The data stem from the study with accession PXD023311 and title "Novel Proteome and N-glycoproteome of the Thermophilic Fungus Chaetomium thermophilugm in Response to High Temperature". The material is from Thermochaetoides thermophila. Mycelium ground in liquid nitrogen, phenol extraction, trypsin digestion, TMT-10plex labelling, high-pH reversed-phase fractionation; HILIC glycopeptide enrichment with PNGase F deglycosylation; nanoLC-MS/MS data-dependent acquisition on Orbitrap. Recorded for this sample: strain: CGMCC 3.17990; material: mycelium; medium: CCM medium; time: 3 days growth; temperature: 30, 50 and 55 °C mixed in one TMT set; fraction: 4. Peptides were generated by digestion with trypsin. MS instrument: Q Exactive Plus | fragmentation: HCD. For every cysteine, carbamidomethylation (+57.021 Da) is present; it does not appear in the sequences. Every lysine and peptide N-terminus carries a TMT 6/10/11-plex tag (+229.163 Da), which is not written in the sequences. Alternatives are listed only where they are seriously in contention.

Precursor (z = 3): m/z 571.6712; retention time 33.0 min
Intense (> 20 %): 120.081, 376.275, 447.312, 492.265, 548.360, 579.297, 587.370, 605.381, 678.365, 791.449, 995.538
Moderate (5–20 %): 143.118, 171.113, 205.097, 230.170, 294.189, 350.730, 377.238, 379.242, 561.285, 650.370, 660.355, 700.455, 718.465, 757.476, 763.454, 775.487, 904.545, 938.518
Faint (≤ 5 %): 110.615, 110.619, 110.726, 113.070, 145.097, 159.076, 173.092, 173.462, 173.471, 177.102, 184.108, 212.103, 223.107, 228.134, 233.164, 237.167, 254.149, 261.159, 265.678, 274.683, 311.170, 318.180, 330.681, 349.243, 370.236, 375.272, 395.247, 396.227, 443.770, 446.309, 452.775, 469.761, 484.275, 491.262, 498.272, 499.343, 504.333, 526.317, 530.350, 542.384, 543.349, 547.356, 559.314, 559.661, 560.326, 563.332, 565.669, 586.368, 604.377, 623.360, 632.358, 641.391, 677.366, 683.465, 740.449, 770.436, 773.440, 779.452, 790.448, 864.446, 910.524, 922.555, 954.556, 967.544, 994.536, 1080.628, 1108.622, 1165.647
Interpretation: FN[+0.9840]SVLFGLGTAK
ID confidence: 99%
Also possible: none in contention
Mods: deamidation on N2
Elemental formula: C75[13C]8H131N15[15N]2O21
Backbone bonds with an ion: 11 of 11
Precursor neutral mass: 1711.992 Da
Residues the ladder does not order: none
Peak assignments: 376.275 (y1), 447.312 (y2), 548.360 (y3), 274.683 (y3^2), 605.381 (y4), 718.465 (y5), 775.487 (y6), 922.555 (y7), 377.238 (b1), 492.265 (b2), 579.297 (b3), 678.365 (b4), 791.449 (b5), 938.518 (b6), 995.538 (b7), 1108.622 (b8), 1165.647 (b9), 530.350 (y3-H2O), 265.678 (y3-H2O^2), 587.370 (y4-H2O), 294.189 (y4-H2O^2), 700.455 (y5-H2O), 350.730 (y5-H2O^2), 757.476 (y6-H2O), 379.242 (y6-H2O^2), 904.545 (y7-H2O), 452.775 (y7-H2O^2), 561.285 (b3-H2O), 660.355 (b4-H2O), 773.440 (b5-H2O), 349.243 (a1), 650.370 (a4), 763.454 (a5), 910.524 (a6), 967.544 (a7), 1080.628 (a8), 565.669 (precursor-H2O^3), 143.118 (int GL-CO), 145.097 (int TA-CO), 159.076 (int GT), 171.113 (int GL), 173.092 (int TA), 177.102 (int FG-CO), 205.097 (int FG), 228.134 (int GLG), 233.164 (int LF-CO), 261.159 (int LF), 318.180 (int LFG), 120.081 (immonium F), 230.170 (tag ion)